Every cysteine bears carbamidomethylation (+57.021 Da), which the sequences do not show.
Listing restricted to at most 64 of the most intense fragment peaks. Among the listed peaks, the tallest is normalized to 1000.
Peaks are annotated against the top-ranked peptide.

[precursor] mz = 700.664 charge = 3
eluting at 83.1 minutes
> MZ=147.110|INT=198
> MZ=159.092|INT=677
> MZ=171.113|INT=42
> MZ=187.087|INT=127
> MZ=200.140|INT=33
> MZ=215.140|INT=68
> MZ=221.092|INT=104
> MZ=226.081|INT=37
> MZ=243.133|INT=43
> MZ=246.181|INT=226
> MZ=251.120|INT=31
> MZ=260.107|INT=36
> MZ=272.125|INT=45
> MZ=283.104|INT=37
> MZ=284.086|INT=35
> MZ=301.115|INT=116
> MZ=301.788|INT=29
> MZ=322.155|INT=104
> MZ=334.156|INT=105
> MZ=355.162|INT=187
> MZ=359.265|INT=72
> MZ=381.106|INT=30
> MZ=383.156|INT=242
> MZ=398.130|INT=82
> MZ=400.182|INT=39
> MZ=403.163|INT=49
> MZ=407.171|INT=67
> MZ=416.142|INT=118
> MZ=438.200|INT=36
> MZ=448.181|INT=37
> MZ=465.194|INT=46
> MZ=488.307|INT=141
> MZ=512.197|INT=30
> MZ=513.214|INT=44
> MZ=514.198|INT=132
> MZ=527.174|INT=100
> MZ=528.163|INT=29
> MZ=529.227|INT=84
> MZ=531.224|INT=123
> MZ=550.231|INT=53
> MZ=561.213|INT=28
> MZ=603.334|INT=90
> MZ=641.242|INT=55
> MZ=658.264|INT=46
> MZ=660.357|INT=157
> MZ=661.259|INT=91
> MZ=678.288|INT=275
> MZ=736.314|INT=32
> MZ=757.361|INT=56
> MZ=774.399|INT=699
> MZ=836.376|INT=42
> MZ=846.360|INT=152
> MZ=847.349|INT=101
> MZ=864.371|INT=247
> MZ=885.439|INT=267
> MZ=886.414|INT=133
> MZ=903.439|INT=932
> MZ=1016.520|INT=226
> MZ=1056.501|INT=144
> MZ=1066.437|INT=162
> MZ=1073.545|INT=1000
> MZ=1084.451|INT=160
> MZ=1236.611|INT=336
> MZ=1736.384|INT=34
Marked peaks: 147.110 (y1); 159.092 (immonium W); 171.113 (GI internal); 215.140 (IE-CO internal); 221.092 (YG internal); 243.133 (IE internal); 246.181 (y2); 272.125 (GDV internal); 283.104 (b3-H2O); 284.086 (b3-NH3); 301.115 (b3); 334.156 (FW internal); 359.265 (y3); 383.156 (b4-NH3); 400.182 (b4); 403.163 (GDVM internal); 407.171 (WYG internal); 416.142 (ENGD internal); 465.194 (MFW internal); 488.307 (y4); 513.214 (b5-H2O); 514.198 (b5-NH3); 531.224 (b5); 603.334 (y5); 660.357 (y6); 661.259 (b6-NH3); 678.288 (b6); 757.361 (y7-NH3); 774.399 (y7); 836.376 (a7); 846.360 (b7-H2O); 847.349 (b7-NH3); 864.371 (b7); 885.439 (y8-H2O); 886.414 (y8-NH3); 903.439 (y8); 1016.520 (y9); 1066.437 (b9-H2O); 1073.545 (y10); 1084.451 (b9); 1236.611 (y11)
Peptide call: QGDVMFWYGIENGDEIVK
Posterior probability: 0.99
Intensity explained: 85% | Observed mass: 2098.970 Da

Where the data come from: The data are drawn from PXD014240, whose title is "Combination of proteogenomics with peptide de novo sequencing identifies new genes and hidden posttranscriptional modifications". The sample was obtained from Sordaria macrospora. Recorded for this sample: strain: R19027 (wild type); genotype: wild type; genome: PRJNA391581; material: mycelium; time: 7 days; medium: BMM liquid medium; method: trypsin digestion, pH 8. Protein cleavage by trypsin.